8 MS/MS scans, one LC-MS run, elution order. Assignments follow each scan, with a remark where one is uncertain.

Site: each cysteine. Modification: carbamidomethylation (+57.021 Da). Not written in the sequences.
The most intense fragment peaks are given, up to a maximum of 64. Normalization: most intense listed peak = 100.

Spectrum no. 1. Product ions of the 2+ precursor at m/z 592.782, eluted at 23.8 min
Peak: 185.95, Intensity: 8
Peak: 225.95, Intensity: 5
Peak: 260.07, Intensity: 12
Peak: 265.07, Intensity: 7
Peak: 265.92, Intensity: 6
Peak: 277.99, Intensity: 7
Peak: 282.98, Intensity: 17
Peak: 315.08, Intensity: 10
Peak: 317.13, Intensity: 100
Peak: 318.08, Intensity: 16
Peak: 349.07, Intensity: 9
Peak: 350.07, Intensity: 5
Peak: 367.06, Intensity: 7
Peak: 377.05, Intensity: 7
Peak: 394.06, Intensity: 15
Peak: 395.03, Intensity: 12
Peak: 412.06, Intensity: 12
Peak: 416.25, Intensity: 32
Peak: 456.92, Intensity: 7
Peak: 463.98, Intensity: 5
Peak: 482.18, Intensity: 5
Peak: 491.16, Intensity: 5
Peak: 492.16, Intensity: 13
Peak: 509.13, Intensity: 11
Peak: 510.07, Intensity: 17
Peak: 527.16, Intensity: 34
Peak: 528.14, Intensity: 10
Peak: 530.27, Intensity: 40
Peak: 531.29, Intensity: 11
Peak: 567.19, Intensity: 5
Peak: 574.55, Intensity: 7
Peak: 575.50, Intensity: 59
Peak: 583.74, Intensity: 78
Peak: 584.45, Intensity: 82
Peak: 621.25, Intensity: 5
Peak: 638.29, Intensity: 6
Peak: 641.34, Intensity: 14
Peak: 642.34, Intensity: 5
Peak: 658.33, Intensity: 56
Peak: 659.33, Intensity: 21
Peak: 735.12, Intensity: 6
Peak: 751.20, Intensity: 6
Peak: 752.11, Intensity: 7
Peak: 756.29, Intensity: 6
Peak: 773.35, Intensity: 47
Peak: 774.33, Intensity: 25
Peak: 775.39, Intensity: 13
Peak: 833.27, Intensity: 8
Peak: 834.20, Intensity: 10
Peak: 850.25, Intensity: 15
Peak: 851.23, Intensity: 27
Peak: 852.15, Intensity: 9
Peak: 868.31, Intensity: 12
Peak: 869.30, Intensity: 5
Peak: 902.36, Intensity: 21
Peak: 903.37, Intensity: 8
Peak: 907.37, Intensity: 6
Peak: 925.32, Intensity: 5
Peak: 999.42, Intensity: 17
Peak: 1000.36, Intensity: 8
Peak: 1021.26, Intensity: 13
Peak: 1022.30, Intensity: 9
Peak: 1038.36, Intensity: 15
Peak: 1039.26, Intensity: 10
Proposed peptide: GQN[-17.0265]EDQNVGIK
Estimated confidence: 0.75
Measured neutral mass: 1183.549 Da
Matched peaks: 260.07: y2, 317.13: y3, 416.25: y4, 530.27: y5, 658.33: y6, 773.35: y7, 902.36: y8, 999.42: y9, 185.95: b2, 282.98: b3, 412.06: b4, 527.16: b5, 868.31: b8, 925.32: b9, 1038.36: b10, 641.34: y6-NH3, 756.29: y7-NH3, 491.16: y9-H2O²⁺, 265.07: b3-H2O, 394.06: b4-H2O, 509.13: b5-H2O, 510.07: b5-NH3, 638.29: b6-NH3, 751.20: b7-H2O, 752.11: b7-NH3, 850.25: b8-H2O, 851.23: b8-NH3, 907.37: b9-H2O, 583.74: precursor-H2O²⁺, 528.14: b5 iso1, 531.29: y5 iso1, 642.34: y6-NH3 iso1, 659.33: y6 iso1, 774.33: y7 iso1, 852.15: b8-NH3 iso1, 869.30: b8 iso1, 903.37: y8 iso1, 1000.36: y9 iso1, 1039.26: b10 iso1

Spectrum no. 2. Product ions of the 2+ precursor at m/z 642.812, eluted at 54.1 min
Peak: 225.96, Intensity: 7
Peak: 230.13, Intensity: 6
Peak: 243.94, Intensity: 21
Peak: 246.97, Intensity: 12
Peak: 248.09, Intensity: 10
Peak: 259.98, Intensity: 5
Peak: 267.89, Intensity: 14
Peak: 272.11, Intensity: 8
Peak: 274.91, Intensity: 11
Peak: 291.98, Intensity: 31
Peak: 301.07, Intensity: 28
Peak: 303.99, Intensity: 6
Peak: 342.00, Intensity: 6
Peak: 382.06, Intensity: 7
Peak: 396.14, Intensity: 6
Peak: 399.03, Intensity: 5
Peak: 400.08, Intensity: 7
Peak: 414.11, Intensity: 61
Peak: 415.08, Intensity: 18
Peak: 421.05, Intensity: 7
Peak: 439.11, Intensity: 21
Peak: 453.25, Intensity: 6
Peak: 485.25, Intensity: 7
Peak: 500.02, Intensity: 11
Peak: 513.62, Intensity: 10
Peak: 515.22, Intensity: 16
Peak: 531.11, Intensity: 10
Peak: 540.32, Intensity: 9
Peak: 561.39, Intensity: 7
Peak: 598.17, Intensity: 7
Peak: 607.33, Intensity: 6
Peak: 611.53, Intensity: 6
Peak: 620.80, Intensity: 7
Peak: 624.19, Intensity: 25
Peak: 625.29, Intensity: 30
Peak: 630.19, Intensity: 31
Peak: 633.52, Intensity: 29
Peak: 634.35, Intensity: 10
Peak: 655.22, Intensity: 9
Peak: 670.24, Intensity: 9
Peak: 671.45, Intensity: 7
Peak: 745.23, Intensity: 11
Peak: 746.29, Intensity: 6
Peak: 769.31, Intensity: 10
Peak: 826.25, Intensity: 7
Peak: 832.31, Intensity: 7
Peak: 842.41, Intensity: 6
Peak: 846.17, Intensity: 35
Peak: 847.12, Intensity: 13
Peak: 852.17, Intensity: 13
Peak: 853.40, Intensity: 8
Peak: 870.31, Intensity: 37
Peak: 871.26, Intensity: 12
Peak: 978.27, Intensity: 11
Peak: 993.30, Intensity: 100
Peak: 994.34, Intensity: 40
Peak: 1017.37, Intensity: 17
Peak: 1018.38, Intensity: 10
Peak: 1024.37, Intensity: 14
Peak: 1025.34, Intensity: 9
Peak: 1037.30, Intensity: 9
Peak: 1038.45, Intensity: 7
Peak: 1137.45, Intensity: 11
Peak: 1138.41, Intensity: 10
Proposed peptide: YKFTDVN[-17.0265]GETK
Estimated confidence: 0.65
Measured neutral mass: 1283.609 Da
Matched peaks: 248.09: y2, 531.11: y5, 630.19: y6, 745.23: y7, 846.17: y8, 993.30: y9, 291.98: b2, 439.11: b3, 655.22: b5, 1037.30: b9, 1138.41: b10, 230.13: y2-H2O, 421.05: b3-H2O, 633.52: precursor-H2O²⁺, 746.29: y7 iso1, 847.12: y8 iso1, 994.34: y9 iso1, 1038.45: b9 iso1

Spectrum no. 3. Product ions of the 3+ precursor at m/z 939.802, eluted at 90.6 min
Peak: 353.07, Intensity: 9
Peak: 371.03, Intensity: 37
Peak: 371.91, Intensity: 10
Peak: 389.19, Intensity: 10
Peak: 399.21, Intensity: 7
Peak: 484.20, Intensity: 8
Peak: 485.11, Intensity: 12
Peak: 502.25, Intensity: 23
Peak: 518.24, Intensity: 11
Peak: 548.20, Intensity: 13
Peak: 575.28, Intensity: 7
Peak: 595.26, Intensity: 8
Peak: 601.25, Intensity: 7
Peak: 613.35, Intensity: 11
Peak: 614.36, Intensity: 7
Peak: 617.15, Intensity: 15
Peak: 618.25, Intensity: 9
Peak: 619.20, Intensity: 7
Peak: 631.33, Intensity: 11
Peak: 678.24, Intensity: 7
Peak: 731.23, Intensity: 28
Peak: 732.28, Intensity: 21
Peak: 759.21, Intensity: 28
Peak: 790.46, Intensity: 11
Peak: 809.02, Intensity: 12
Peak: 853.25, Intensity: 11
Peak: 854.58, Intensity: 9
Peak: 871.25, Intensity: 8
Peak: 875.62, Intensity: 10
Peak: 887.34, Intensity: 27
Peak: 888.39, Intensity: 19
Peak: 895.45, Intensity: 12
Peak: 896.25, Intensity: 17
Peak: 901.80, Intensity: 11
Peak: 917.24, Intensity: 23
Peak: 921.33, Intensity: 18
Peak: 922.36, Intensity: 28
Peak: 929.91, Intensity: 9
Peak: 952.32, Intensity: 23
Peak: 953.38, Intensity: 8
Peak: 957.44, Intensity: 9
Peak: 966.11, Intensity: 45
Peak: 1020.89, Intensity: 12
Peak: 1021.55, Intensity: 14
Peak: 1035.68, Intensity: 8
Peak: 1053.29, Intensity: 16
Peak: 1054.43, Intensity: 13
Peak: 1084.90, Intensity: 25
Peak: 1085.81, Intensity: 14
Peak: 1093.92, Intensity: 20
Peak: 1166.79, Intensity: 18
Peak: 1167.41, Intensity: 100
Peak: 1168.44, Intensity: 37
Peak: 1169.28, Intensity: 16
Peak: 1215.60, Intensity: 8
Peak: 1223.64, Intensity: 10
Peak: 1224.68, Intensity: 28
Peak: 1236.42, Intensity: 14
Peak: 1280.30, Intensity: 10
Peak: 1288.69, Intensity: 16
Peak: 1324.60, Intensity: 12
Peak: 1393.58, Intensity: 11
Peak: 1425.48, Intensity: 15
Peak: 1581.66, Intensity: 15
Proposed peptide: IEQLFQQPHDGVTGVN[+0.9840]TGYDDLNKK
Estimated confidence: 0.85
PTMs: deamidation on N16
Theoretical neutral mass: 2816.3617 Da
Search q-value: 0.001
Measured neutral mass: 2816.384 Da
Matched peaks: 389.19: y3, 502.25: y4, 617.15: y5, 732.28: y6, 895.45: y7, 952.32: y8, 1053.29: y9, 1168.44: y10, 1324.60: y12, 1425.48: y13, 1581.66: y15, 917.24: y17²⁺, 966.11: y18²⁺, 1093.92: y20²⁺, 1167.41: y21²⁺, 371.03: b3, 631.33: b5, 759.21: b6, 887.34: b7, 1236.42: b10, 1020.89: y19-H2O²⁺, 1084.90: y20-H2O²⁺, 353.07: b3-H2O, 731.23: a6, 371.91: b3 iso1, 888.39: b7 iso1, 953.38: y8 iso1, 1054.43: y9 iso1, 1169.28: y10 iso1

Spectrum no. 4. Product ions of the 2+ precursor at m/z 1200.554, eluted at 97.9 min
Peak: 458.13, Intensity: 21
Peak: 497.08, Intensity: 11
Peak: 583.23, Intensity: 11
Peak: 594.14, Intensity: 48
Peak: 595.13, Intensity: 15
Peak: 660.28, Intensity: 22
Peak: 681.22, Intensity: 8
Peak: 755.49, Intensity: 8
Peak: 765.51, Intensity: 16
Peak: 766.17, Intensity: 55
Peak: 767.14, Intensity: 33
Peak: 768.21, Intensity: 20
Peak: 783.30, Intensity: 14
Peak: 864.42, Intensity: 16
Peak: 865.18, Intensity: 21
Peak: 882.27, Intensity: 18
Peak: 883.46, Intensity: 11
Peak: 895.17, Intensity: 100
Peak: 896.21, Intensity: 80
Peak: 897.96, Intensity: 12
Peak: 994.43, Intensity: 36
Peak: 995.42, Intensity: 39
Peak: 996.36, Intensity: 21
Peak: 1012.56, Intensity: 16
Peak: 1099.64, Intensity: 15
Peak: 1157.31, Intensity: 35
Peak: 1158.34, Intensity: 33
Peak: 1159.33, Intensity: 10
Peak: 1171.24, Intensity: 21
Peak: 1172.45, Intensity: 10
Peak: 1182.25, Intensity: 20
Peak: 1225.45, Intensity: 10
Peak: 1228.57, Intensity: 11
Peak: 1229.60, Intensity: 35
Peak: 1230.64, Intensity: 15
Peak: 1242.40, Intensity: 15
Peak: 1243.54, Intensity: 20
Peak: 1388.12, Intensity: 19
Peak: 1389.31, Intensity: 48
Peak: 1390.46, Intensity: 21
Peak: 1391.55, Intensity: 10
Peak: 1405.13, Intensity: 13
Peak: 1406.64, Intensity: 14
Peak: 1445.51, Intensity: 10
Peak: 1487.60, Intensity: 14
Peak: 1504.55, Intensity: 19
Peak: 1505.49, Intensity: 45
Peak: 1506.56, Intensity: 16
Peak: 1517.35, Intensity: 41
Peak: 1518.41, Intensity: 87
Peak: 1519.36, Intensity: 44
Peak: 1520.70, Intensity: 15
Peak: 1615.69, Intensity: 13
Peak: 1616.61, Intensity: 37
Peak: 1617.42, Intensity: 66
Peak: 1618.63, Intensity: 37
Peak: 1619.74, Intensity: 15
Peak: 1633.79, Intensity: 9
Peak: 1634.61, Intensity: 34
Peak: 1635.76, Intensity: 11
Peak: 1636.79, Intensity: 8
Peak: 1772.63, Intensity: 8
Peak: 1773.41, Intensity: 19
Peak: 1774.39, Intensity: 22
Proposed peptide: ALQGEQGVVECAYVEGDGQYAR at M+1
Estimated confidence: 0.30
Other possibilities: ALQGEQ[+0.9840]GVVECAYVEGDGQYAR, 0.15; ALQ[+0.9840]GEQGVVECAYVEGDGQYAR, 0.10; ALQGEQGVVECAYVEGDGQ[+0.9840]YAR, 0.05
Measured neutral mass: 2399.093 Da (M+1 peak)
Matched peaks under the best match: 594.14: y5, 766.17: y7, 895.17: y8, 994.43: y9, 1157.31: y10, 1228.57: y11, 1517.35: y13, 1616.61: y14, 1772.63: y16, 783.30: b8, 882.27: b9, 1171.24: b11, 1242.40: b12, 1504.55: b14, 1633.79: b15, 864.42: b9-H2O, 865.18: b9-NH3, 1225.45: b12-NH3, 1487.60: b14-NH3, 1615.69: b15-H2O, 595.13: y5 iso1, 767.14: y7 iso1, 883.46: b9 iso1

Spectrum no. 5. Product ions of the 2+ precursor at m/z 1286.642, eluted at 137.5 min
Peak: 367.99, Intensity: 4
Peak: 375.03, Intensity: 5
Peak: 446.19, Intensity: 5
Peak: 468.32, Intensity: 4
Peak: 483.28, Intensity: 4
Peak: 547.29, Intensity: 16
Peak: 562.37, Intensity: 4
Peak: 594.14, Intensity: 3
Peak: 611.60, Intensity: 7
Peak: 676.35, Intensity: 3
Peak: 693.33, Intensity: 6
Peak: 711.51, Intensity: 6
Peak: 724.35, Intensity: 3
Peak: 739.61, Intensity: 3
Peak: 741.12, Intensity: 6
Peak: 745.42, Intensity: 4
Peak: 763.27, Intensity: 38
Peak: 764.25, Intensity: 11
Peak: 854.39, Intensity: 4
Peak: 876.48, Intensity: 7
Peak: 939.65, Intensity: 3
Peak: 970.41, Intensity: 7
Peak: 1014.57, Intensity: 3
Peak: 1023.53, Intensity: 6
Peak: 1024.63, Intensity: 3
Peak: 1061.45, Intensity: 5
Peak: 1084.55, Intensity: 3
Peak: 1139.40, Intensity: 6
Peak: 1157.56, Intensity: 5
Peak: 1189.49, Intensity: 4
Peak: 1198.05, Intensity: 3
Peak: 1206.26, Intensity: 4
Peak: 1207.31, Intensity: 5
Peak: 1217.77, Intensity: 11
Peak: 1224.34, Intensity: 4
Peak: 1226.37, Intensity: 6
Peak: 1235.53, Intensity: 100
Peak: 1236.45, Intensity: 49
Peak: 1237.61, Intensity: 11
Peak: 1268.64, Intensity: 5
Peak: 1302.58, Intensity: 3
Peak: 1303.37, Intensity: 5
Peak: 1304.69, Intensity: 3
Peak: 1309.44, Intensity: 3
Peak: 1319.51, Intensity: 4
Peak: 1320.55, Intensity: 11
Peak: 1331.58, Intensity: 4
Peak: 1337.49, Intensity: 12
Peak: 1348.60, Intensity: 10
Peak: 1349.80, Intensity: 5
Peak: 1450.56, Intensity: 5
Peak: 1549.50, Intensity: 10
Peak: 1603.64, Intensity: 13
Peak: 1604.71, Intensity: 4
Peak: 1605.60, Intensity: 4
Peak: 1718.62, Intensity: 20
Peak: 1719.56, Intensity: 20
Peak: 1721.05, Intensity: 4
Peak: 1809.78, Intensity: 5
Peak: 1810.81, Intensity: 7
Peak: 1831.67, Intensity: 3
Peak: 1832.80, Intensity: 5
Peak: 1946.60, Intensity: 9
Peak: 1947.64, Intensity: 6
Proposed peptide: IQQQQDIDN[-17.0265]GTLPDFISETASIR
Estimated confidence: 0.75
Measured neutral mass: 2571.269 Da
Matched peaks: 375.03: y3, 446.19: y4, 547.29: y5, 676.35: y6, 763.27: y7, 876.48: y8, 1023.53: y9, 1235.53: y11, 1348.60: y12, 1603.64: y15, 1718.62: y16, 1831.67: y17, 1946.60: y18, 741.12: b6, 854.39: b7, 1224.34: b11, 1337.49: b12, 1549.50: b14, 1809.78: b16, 1331.58: y12-NH3, 724.35: b6-NH3, 1207.31: b11-NH3, 1319.51: b12-H2O, 1320.55: b12-NH3, 1309.44: a12, 764.25: y7 iso1, 1024.63: y9 iso1, 1236.45: y11 iso1, 1604.71: y15 iso1, 1719.56: y16 iso1, 1947.64: y18 iso1

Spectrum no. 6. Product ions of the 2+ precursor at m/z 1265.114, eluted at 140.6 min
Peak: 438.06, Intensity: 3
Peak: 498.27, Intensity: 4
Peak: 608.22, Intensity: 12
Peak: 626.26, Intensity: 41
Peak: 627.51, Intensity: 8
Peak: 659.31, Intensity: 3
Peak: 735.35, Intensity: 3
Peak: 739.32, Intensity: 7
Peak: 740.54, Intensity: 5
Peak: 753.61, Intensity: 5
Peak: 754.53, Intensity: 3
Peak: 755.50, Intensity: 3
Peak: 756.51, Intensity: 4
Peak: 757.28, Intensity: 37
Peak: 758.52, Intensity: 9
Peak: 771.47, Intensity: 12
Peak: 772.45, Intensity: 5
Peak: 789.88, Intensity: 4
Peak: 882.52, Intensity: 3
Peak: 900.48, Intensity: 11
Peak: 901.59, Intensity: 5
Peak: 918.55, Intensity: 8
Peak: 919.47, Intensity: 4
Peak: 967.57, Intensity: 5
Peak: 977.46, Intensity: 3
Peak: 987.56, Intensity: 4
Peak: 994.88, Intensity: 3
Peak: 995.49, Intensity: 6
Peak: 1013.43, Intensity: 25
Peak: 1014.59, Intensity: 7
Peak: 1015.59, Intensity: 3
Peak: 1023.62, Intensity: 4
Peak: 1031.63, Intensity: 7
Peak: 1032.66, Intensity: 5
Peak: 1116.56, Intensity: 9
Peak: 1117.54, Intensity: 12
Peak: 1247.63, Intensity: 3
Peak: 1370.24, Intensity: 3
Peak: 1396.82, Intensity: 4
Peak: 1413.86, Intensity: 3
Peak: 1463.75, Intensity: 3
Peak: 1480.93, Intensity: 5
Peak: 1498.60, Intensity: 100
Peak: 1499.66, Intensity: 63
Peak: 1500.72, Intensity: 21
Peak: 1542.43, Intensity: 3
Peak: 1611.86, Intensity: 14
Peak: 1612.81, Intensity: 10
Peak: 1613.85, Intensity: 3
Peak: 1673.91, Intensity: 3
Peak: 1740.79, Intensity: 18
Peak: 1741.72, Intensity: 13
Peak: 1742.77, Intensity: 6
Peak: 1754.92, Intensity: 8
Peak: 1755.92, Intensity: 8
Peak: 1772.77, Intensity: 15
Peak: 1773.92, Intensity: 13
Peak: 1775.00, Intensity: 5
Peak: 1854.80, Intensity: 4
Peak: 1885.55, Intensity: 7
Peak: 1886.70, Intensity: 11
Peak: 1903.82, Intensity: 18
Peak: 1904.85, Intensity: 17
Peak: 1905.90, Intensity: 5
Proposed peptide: TTDVTGTIELPEGVEMVMPGDN[-17.0265]IK
Estimated confidence: 0.35
Measured neutral mass: 2528.213 Da
Matched peaks: 626.26: y6, 757.28: y7, 987.56: y9, 1116.56: y10, 1498.60: y14, 1611.86: y15, 1740.79: y16, 1772.77: b17, 1903.82: b18, 608.22: y6-H2O, 739.32: y7-H2O, 771.47: b8-H2O, 900.48: b9-H2O, 1013.43: b10-H2O, 1754.92: b17-H2O, 772.45: b8-H2O iso1, 901.59: b9-H2O iso1, 1014.59: b10-H2O iso1, 1499.66: y14 iso1, 1612.81: y15 iso1, 1741.72: y16 iso1, 1755.92: b17-H2O iso1, 1773.92: b17 iso1, 1904.85: b18 iso1

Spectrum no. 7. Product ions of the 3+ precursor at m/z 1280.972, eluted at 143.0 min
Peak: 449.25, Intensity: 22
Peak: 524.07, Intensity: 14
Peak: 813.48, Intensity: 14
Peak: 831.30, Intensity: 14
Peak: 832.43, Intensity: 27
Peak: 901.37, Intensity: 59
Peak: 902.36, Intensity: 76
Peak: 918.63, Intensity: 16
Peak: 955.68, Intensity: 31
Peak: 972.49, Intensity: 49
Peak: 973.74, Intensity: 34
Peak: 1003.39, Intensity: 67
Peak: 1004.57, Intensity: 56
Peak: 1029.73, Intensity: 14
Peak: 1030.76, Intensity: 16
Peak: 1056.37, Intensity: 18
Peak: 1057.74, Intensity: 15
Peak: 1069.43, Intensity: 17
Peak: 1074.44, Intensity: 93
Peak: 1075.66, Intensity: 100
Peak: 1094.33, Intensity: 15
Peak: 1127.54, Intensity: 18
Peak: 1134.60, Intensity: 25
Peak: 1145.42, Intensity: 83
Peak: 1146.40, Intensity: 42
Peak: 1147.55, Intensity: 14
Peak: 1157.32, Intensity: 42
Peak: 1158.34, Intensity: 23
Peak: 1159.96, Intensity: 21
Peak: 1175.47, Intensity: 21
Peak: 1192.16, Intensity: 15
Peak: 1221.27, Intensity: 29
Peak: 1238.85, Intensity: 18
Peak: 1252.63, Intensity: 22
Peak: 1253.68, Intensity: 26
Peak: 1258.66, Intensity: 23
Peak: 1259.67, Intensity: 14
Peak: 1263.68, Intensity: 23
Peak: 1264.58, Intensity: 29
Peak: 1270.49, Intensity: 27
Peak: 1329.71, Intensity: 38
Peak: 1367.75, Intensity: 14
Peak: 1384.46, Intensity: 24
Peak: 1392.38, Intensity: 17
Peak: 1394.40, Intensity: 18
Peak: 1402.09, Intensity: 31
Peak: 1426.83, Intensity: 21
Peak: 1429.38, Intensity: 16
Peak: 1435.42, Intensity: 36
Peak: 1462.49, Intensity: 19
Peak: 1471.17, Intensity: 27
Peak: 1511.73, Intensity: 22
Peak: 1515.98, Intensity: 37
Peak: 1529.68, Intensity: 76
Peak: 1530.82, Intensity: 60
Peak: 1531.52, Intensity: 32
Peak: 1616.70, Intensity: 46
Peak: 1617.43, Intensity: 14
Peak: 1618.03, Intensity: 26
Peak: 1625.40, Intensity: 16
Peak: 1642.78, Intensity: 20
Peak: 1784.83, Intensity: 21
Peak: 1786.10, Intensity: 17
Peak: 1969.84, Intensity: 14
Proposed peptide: FAGDLGQLVAGQIMQSPAGQTQQGQALAATAN[-17.0265]GIDSNTK
Estimated confidence: 0.50
Other possibilities: FAGDLGQLVAGQIMQSPAGQTQQGQALAATANGIDSN[-17.0265]TK, 0.20
The site of the modification is ambiguous.
Measured neutral mass: 3839.894 Da
Matched peaks under the best match: 449.25: y4, 831.30: y8, 902.36: y9, 1003.39: y10, 1074.44: y11, 1145.42: y12, 1258.66: y13, 1329.71: y14, 1642.78: y17, 1435.42: y29²⁺, 1471.17: y30²⁺, 901.37: b9, 972.49: b10, 1270.49: b13, 1529.68: b15, 1616.70: b16, 1784.83: b18, 1969.84: b20, 1384.46: b28²⁺, 1056.37: y11-H2O, 1127.54: y12-H2O, 1252.63: b13-H2O, 1511.73: b15-H2O, 1146.40: y12 iso1, 1259.67: y13 iso1, 1530.82: b15 iso1

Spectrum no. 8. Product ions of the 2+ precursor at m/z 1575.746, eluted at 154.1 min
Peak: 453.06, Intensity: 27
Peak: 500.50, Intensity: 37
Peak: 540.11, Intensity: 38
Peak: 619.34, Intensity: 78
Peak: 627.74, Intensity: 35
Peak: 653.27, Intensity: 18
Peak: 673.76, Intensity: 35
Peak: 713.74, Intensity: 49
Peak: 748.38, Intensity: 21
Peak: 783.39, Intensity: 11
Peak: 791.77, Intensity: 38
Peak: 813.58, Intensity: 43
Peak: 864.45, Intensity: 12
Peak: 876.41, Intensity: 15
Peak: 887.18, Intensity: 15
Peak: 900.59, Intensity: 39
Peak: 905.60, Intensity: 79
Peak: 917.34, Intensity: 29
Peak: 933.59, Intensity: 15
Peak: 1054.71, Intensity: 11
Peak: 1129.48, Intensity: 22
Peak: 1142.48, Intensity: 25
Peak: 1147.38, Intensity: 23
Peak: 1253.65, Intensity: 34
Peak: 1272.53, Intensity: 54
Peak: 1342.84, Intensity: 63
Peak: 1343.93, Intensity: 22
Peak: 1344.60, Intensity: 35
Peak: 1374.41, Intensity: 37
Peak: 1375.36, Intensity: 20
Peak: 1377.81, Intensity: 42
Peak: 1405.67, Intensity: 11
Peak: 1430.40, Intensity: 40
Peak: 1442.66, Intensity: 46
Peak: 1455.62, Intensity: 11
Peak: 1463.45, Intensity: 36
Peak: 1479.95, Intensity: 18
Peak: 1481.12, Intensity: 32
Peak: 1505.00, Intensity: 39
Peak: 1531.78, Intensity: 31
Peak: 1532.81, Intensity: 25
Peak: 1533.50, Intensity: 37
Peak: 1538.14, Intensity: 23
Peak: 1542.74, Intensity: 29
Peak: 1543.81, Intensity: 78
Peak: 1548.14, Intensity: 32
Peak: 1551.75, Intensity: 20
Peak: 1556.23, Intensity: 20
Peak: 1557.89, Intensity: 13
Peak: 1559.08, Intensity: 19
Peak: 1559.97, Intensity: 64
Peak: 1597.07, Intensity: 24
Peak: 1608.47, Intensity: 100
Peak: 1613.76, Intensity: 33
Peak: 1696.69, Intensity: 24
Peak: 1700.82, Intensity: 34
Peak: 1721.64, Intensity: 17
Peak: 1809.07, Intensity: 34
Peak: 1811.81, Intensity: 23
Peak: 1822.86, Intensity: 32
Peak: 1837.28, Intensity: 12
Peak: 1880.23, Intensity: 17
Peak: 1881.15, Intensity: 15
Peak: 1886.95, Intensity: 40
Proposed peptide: AAGEAPAAPQVTAEDASASLAELLN[-17.0265]AGLGGSDNE
Estimated confidence: 0.30
Measured neutral mass: 3149.477 Da
Matched peaks: 748.38: y8, 1142.48: y12, 1342.84: y14, 1455.62: y15, 1542.74: y16, 1613.76: y17, 1700.82: y18, 1886.95: y20, 864.45: b10, 1809.07: b20, 1343.93: y14 iso1

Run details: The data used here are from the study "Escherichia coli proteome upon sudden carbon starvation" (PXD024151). Species: Escherichia coli. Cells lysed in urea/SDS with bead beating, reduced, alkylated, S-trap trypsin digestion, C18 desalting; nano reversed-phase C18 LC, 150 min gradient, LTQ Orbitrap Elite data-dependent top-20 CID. Sample details: material: cells. Proteins were proteolysed with trypsin. Fragmentation: CID; instrument: LTQ Orbitrap Elite. MS2 resolution: low (0.5 m/z tolerance).